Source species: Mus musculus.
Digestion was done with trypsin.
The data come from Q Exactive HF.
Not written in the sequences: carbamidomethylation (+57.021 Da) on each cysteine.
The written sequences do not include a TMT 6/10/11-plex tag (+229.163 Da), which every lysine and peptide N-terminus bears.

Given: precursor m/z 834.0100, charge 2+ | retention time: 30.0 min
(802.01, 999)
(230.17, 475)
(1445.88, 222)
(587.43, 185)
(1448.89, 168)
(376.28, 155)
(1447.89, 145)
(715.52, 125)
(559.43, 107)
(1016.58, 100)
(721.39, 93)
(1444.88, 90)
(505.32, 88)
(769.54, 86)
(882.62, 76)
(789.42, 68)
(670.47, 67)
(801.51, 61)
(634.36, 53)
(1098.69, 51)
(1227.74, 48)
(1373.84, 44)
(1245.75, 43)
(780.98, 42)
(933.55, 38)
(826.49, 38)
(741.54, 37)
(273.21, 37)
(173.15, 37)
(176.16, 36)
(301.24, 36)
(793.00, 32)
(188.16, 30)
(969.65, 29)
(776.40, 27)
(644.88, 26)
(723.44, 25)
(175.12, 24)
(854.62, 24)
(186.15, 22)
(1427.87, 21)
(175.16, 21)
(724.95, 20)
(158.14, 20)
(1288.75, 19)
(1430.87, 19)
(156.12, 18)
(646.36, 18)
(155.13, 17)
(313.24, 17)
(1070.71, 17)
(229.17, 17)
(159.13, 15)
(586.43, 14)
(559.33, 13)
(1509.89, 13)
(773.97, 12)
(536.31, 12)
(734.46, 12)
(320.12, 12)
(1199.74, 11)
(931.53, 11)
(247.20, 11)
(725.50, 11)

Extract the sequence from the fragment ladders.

Neutral precursor mass: 1666.005 Da, from m/z 834.0100 at charge 2+.

With water plus a proton (19.018) as the starting point, the y ladder from the C-terminus reads:
y1 376.28: +357.26 = K(+229.16)
y2 505.32: +129.04 = E
y3 634.36: +129.04 = E
y4 721.39: +87.03 = S
y6 933.55: +212.16 = a mass that would fit L/I + V
Between the last y ion and the whole peptide (MH+): 733.46 = a mass that would fit K(+229.16) + M(+15.99), after taking off the terminal +229.16

The b series goes from the N-terminus, and its starting value is a proton (1.007):
b1 587.43: +586.42 = K(+229.16) with the terminal +229.16
b2 734.46: +147.03 = M(+15.99)

These singly charged ions give only part of the sequence: KM[Oxidation](212.16 Da)SEEK.

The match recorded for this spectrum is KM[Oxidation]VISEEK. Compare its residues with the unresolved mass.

VI accounts for the 212.16 gap (calc. 212.152).
The whole peptide comes to 1665.994 Da, against 1666.005 measured.

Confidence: high
What each peak is: 230.17 is tag ion, 376.28 is y1, 505.32 is y2, 559.43 is a1, 587.43 is b1, 634.36 is y3, 670.47 is b2-CH4SO, 721.39 is y4, 734.46 is b2, 769.54 is b3-CH4SO, 802.01 is p-CH4SO^2, 882.62 is b4-CH4SO, 933.55 is y6, 969.65 is b5-CH4SO, 1016.58 is y7-CH4SO, 1098.69 is b6-CH4SO, 1227.74 is b7-CH4SO